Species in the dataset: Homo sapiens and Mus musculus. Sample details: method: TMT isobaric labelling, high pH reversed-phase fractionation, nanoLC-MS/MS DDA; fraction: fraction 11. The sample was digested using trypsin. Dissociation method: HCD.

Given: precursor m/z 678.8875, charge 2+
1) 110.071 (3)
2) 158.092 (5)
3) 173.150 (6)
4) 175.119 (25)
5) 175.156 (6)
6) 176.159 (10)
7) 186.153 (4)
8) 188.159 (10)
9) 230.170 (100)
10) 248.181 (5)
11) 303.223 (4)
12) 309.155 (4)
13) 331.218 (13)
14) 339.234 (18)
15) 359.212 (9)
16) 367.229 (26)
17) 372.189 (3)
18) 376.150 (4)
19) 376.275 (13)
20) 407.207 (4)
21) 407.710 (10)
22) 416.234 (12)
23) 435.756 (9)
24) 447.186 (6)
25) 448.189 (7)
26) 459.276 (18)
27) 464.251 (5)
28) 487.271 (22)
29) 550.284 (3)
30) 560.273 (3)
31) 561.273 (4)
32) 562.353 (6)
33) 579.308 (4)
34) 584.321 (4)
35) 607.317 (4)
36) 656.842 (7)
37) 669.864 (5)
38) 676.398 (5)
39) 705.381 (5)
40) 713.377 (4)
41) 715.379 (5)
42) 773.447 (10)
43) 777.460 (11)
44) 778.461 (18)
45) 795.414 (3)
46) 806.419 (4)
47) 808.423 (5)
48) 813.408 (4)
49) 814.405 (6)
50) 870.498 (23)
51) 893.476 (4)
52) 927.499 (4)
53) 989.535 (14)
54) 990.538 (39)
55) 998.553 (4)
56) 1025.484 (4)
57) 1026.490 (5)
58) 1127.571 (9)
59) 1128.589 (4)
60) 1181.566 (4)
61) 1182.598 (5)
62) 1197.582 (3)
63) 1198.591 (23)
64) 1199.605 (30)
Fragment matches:
y1 376.275
y2 562.353
y3 676.398
y4 773.447
y5 870.498
y5^2 435.756
y7 998.553
b1 359.212
b2 416.234
b3 487.271
b4 584.321
b6 795.414
a1 331.218
a3 459.276
int. PPN 309.155
whole tag 230.170
Top candidate: [TMT6plex]-EGAPPNWK[TMT6plex] 99%
Modifications: a TMT 6/10/11-plex tag on the N-terminus and a TMT 6/10/11-plex tag on K8 | Theoretical neutral mass: 1355.7603 Da | Error: +0.1 ppm | Precursor neutral mass: 1355.760 Da